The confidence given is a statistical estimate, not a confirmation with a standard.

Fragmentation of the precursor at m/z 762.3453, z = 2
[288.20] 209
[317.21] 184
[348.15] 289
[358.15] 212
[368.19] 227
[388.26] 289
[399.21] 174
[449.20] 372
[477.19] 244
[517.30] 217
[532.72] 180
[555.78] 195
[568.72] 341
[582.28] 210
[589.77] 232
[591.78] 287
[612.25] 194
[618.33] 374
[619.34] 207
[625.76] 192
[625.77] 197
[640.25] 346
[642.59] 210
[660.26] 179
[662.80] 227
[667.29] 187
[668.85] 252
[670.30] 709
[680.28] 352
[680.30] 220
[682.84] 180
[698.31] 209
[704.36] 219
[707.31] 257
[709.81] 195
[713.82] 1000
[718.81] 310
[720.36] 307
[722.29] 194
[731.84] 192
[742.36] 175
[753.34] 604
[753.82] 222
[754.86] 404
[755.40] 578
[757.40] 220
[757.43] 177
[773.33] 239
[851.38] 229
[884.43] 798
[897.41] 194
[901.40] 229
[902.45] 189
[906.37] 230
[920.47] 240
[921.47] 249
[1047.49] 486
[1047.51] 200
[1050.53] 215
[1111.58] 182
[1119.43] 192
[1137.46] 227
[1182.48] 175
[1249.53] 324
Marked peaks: 388.26 (y3); 517.30 (y4); 755.40 (y6); 884.43 (y7); 1047.51 (y8); 670.30 (y10^2+); 713.82 (y11^2+); 348.15 (b3); 477.19 (b4); 640.25 (b5); 906.37 (b7); 568.72 (b9^2+); 1249.53 (b10); 680.30 (b11-H2O^2+); 753.34 (precursor-H2O^2+)
Peptide candidates:
1. PSYEYEHTELQK, 99%
Modified residues: none
Chemical formula: C68H98N16O24
Calculated mass: 1522.6940 Da
Mass error: -11.8 ppm
Intensity explained: 36%
Bond coverage: 10 of 11
Measured neutral mass: 1522.676 Da
Cleavage: one end was not made by the enzyme

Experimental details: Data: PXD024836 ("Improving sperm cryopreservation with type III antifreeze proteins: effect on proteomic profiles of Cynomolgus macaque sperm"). Sample conditions: organism: Macaca fascicularis; material: sperm. Protein digestion was performed with trypsin. Instrument for these spectra: timsTOF Pro.